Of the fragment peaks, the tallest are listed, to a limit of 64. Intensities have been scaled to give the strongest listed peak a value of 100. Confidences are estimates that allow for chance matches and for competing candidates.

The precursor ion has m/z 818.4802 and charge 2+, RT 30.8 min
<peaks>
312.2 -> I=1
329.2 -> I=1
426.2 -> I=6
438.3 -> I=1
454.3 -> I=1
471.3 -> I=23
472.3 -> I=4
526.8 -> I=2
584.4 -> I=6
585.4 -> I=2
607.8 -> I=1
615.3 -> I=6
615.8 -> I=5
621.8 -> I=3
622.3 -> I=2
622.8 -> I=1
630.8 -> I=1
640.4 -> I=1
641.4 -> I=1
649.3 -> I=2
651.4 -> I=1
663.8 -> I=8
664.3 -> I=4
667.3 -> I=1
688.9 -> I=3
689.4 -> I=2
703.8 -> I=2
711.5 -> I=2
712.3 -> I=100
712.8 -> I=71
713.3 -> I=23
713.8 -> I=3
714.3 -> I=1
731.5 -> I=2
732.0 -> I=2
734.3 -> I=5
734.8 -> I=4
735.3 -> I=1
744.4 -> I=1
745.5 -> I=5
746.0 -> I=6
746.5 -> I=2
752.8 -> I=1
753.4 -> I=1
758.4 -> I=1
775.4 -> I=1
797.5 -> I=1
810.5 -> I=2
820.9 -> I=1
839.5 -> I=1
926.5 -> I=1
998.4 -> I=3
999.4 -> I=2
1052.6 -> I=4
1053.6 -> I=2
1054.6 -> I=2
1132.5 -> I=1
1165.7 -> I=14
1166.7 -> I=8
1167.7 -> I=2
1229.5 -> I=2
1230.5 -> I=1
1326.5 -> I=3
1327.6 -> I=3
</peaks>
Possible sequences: {"LGRVTIAQGGVLPNIQ": "90%"}
PTMs: none
Monoisotopic mass: 1634.9468 Da
Mass error: -0.6 ppm
Cleavages seen: 5 of 15
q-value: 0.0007
Neutral mass: 1634.946 Da
Residues the ladder does not order: L1-V4, T5-V11, P13-N14
Ions assigned: 471.3 is y4+, 1165.7 is b12+, 1166.7 is b12+ isotope, 426.2 is b4+, 584.4 is y5+, 745.5 is b15++, 472.3 is y4+ isotope, 1052.6 is b11+, 688.9 is b14++, 1053.6 is b11+ isotope, 526.8 is b11++, 585.4 is y5+ isotope

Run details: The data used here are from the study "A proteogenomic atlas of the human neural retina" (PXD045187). The sample comes from Homo sapiens. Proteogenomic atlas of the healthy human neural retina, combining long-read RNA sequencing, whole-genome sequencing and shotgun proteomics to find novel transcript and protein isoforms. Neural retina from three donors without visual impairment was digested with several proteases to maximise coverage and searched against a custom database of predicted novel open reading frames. Recorded for this sample: material: neural retina; clinical group: healthy (no visual impairment). Protease used: chymotrypsin. Data acquired on timsTOF Pro 2. Fragment tolerance: 0.5 m/z.